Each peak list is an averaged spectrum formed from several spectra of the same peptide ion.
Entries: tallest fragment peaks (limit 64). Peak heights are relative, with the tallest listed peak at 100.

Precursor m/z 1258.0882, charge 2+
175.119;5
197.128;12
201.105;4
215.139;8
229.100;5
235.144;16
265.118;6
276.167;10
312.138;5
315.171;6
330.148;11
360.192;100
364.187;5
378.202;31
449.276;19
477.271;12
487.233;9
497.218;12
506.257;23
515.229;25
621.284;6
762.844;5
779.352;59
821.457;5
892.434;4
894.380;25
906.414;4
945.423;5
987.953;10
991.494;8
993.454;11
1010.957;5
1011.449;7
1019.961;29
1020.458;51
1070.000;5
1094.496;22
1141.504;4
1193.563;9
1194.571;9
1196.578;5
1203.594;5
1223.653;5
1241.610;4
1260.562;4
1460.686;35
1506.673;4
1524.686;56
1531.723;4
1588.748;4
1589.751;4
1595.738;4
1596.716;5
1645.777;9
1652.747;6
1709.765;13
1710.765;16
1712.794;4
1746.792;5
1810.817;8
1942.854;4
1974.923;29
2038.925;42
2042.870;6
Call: ITYVPMTGGAPSM(ox)VTVDGTDTETR
ID confidence: almost certain
Modified residues: oxidation on M13
Elemental formula: C105H171N27O40S2
Matched intensity: 83%
Backbone bonds with an ion: 16 of 23
Order not fixed by the main ion series: I1-T2, P5-M6, G9-A10, P11-M13, G18-T19, T21-E22
Annotated peaks: b3-H2O (360.192) | y7 (779.352) | y14 (1524.686) | y20^2 isotope (1020.458) | y14-CH4SO (1460.686) | b3 (378.202) | y20^2 (1019.961) | y20-CH4SO (1974.923) | y8 (894.380) | internal-PMTGGA (515.229) | y4 (506.257) | y10 (1094.496) | a4 (449.276) | y17 isotope (1710.765) | y17 (1709.765) | b4 (477.271) | b2-H2O (197.128) | y9 (993.454) | internal-PMT (330.148) | y2 (276.167) | y20-CH4SO^2 (987.953) | y17-CH4SO (1645.777) | y11 isotope (1194.571) | y11 (1193.563) | y18 (1810.817) | b2 (215.139) | b10 (991.494) | y20-NH3^2 (1011.449) | internal-TY (265.118) | y16 (1652.747) | y5 (621.284) | y18-CH4SO (1746.792) | internal-PM (229.100) | internal-TYV (364.187) | y1 (175.119) | internal-PMT-H2O (312.138) | y20-H2O^2 (1010.957) | y14^2 (762.844) | y16-CH4SO isotope (1589.751) | internal-PM-CO (201.105) | y16-CH4SO (1588.748) | y14-H2O (1506.673) | y15-CH4SO (1531.723)

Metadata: The specimen is from Mus musculus. For these spectra the fragmentation method was HCD.